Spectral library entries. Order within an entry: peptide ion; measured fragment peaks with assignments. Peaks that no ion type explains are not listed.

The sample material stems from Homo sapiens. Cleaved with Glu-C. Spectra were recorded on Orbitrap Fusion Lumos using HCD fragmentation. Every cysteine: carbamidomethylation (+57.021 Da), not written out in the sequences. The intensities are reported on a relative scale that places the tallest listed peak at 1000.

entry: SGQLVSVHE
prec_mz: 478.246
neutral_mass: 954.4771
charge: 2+
|m/z|Relative intensity|annotation|
|:---|:---|:---|
|84.045|252|immonium E-H2O|
|86.097|172|immonium L/I|
|101.071|732|immonium Q|
|102.055|66|immonium E|
|110.071|397|immonium H|
|117.066|161|a2|
|130.050|48|y1-H2O|
|145.061|377|b2|
|148.061|140|y1|
|169.097|23|int. VS-H2O|
|185.165|24|int. LV-CO|
|186.088|147|int. GQ|
|187.108|29|int. VS|
|213.160|35|int. LV|
|214.155|59|int. QL-CO|
|237.135|75|int. VH|
|242.150|28|int. QL|
|245.125|49|a3|
|255.109|29|b3-H2O|
|267.109|72|y2-H2O|
|273.120|551|b3|
|285.120|1000|y2|
|285.648|41|y5^2+|
|299.172|33|int. GQL|
|306.157|38|int. SVH-H2O|
|324.167|125|int. SVH|
|358.209|32|a4|
|369.178|28|b4-NH3|
|384.188|137|y3|
|386.204|125|b4|
|397.214|195|y7-H2O^2+|
|423.235|100|int. VSVH|
|453.210|37|y4-H2O|
|471.220|562|y4|
|552.279|44|y5-H2O|
|570.289|568|y5|
|665.364|30|y6-H2O|
|683.372|390|y6|
|794.405|68|y7-NH3|
|868.448|23|y8|
$$$$
Estimated confidence: confident

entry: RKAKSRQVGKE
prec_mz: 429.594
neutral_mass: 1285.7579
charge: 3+
|m/z|Relative intensity|annotation|
|:---|:---|:---|
|102.055|169|immonium E|
|112.087|18|immonium R-NH3|
|130.050|173|y1-H2O|
|148.061|564|y1|
|186.124|123|int. GK|
|200.140|14|int. KA|
|242.672|26|b4^2+|
|259.129|24|y2-NH3|
|268.178|24|b2-NH3|
|276.156|55|y2|
|285.204|12|b2|
|333.177|36|y3|
|364.239|81|b6^2+|
|419.755|31|b7-NH3^2+|
|423.591|274|p-H2O^3+|
|423.920|499|p-NH3^3+|
|469.290|49|b8-NH3^2+|
|477.802|130|b8^2+|
|497.308|23|b9-H2O^2+|
|497.800|164|b9-NH3^2+|
|501.789|12|y9^2+|
|506.313|750|b9^2+|
|561.355|23|b10-H2O^2+|
|561.847|264|b10-NH3^2+|
|565.836|36|y10^2+|
|570.361|1000|b10^2+|
|803.437|17|y7|
|838.496|13|b7-NH3|
|1002.570|19|y9|
$$$$
Estimated confidence: confident

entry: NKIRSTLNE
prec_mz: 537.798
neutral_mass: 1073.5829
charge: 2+
|m/z|Relative intensity|annotation|
|:---|:---|:---|
|84.045|267|immonium E-H2O|
|84.081|873|immonium K-NH3|
|86.097|573|immonium L/I|
|87.056|170|a1|
|102.056|578|immonium E|
|130.051|267|y1-H2O|
|148.062|1000|y1|
|226.121|285|b2-NH3|
|243.147|188|b2|
|245.079|267|y2-NH3|
|262.106|416|y2|
|329.183|108|int. TLN|
|356.232|169|b3|
|407.255|194|b7^2+|
|455.762|108|b8-NH3^2+|
|464.276|326|b8^2+|
|528.799|120|p-H2O^2+|
|529.291|436|p-NH3^2+|
|702.346|117|y6-NH3|
|719.374|374|y6|
|785.505|221|a7|
|796.474|135|b7-NH3|
|813.502|598|b7|
|815.435|171|y7-NH3|
|832.459|901|y7|
|927.544|316|b8|
$$$$
Estimated confidence: fairly confident